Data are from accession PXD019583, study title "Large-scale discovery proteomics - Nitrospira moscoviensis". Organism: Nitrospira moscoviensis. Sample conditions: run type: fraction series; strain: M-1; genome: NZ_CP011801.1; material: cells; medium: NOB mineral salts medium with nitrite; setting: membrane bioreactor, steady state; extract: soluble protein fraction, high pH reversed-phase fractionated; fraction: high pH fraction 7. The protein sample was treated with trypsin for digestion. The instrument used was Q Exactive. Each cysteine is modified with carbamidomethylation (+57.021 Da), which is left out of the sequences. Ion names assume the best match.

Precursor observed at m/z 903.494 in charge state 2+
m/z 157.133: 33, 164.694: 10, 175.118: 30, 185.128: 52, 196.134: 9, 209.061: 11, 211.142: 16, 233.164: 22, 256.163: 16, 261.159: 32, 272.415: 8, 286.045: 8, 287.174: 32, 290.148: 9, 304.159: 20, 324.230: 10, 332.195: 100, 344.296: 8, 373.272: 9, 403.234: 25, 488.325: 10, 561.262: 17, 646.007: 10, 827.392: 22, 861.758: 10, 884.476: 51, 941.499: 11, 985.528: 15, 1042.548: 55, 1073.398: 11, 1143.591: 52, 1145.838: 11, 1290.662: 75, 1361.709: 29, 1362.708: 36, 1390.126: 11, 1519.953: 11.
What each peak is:
175.12	y1 +R
304.16	y2 +E
561.26	y5 +AGE
884.48	y8 +PLI
985.53	y9 +T
1042.55	y10 +G
1143.59	y11 +T
1290.66	y12 +F
1361.71	y13 +A
185.13	b2 +AL
332.20	b3 +F
157.13	a2
211.14	internal PL
233.16	internal LF-CO
261.16	internal LF
324.23	internal PLI
1362.71	y13 13C
Possible peptides: {"ALFLAFTGTPLIAGEER": "99%"}
Modifications: none | Cleavages seen: 11 of 16 | Precursor neutral mass: 1804.973 Da